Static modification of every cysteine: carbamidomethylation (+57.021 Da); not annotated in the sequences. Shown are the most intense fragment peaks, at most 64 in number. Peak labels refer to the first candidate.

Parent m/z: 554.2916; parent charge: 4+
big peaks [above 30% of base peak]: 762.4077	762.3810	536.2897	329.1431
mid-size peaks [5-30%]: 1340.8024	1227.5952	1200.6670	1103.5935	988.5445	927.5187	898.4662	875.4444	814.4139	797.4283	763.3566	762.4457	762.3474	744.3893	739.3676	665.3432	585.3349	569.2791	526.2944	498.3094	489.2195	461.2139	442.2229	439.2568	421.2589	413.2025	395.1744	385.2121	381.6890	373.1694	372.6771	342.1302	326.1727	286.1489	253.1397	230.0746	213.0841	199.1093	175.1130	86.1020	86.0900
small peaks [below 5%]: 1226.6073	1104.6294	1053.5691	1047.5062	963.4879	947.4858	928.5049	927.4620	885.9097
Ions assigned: b2 230.07, internal-PDL 326.17, b3 329.14, internal-PED 342.13, internal-DSLG 373.17, y6^2 381.69, internal-ISPD 413.20, y3 421.26, internal-PDLL 439.26, b4 442.22, y4 536.29, b7-H2O 739.37, y6 762.38, b9 927.46, y8 988.54, y9 1103.59, b12 1226.61
Candidate: NDVLDSLGISPDLLPEDFVR [0.90]
Modified residues: none
Chemical formula: C98H156N24O34
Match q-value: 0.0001
Species: Homo sapiens
Measured neutral mass: 2213.137 Da
Order not shown by the fragments: N1-D2, D5-I9, S10-P11, P15-E16, F18-R20

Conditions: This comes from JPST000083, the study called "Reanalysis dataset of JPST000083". Species sampled: Homo sapiens. Sample details: strain: 414C2 induced pluripotent stem cell line; material: cells. Enzyme: trypsin. Spectrometer: TripleTOF 5600.